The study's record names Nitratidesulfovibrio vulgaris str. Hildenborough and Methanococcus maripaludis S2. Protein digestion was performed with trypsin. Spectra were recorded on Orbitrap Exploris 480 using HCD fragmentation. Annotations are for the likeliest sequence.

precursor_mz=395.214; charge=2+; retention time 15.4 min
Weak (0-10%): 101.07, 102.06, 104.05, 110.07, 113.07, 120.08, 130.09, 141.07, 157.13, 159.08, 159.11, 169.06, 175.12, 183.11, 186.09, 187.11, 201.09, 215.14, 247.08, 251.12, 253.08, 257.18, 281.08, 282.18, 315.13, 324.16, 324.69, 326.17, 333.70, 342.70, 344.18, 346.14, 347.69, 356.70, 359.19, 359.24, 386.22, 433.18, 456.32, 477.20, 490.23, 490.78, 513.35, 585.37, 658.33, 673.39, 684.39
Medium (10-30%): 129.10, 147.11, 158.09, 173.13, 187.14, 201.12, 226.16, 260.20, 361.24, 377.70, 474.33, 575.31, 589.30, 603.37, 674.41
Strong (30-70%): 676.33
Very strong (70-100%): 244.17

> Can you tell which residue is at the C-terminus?
Residue: lysine (K).

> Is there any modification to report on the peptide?
No, none.

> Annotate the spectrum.
147.11 = y1 +K, 244.17 = y2 +P, 359.19 = y3 +D, 490.23 = y4 +M, 589.30 = y5 +V, 676.33 = y6 +S, 201.12 = b2 +IS, 129.10 = y1-H2O, 130.09 = y1-NH3, 226.16 = y2-H2O, 658.33 = y6-H2O, 183.11 = b2-H2O, 282.18 = b3-H2O, 173.13 = a2, 247.08 = int MD, 346.14 = int VMD, 433.18 = int SVMD, 104.05 = imm(M)

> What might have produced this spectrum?
* ISVMDPK	99%

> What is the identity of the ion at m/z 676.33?
The annotation at m/z 676.33 is y6, which stands for the last 6 residues (SVMDPK), charge 1+.

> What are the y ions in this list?
y1, y2, y3, y4, y5 and y6.

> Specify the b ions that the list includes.
b2.

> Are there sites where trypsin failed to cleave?
Missed sites: 0.